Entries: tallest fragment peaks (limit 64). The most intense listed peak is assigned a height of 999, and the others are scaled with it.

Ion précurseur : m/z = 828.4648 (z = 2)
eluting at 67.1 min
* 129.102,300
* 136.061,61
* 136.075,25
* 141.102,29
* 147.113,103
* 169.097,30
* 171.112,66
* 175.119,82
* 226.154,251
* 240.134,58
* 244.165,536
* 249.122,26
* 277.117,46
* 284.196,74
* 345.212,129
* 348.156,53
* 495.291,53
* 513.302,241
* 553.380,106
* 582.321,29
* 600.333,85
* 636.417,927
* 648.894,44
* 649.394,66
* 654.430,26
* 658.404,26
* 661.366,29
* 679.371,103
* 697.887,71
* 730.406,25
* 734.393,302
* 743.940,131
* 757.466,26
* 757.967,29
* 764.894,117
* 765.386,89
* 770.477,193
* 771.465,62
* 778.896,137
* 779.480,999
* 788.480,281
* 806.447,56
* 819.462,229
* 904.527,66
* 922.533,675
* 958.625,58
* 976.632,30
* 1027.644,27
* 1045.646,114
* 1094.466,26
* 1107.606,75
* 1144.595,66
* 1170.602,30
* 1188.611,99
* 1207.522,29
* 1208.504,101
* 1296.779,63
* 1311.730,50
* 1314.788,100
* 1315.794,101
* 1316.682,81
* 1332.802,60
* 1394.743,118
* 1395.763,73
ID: VAIIRT[Phospho]PPKSPATPK (prob. 95%)
Modified residues: phosphorylation on T6; Elemental formula: C72H127N20O22P; Monoisotopic mass: 1654.9171 Da; Precursor error: -1.3 ppm; Share of listed intensity explained: 68%; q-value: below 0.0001
Ion assignments: y1-H2O (129.102) | int. PA-CO (141.102) | y1 (147.113) | int. PA (169.097) | b2 (171.112) | y2-H2O (226.154) | y2 (244.165) | b3 (284.196) | y3 (345.212) | y5-H2O (495.291) | y5 (513.302) | b5 (553.380) | y6-H2O (582.321) | y6 (600.333) | b6-H3PO4 (636.417) | b6 (734.393) | precursor-H3PO4^2 (779.480) | precursor-H2O^2 (819.462) | y9-H2O (904.527) | y9 (922.533) | b9-H3PO4 (958.625) | b10-H3PO4 (1045.646) | b13-H3PO4 (1314.788) | b13-H3PO4 isotope (1315.794) | b13-H2O (1394.743)

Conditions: Organisms in this study: Macaca mulatta and Rattus norvegicus. Digestion enzyme: trypsin. The instrument was Q Exactive.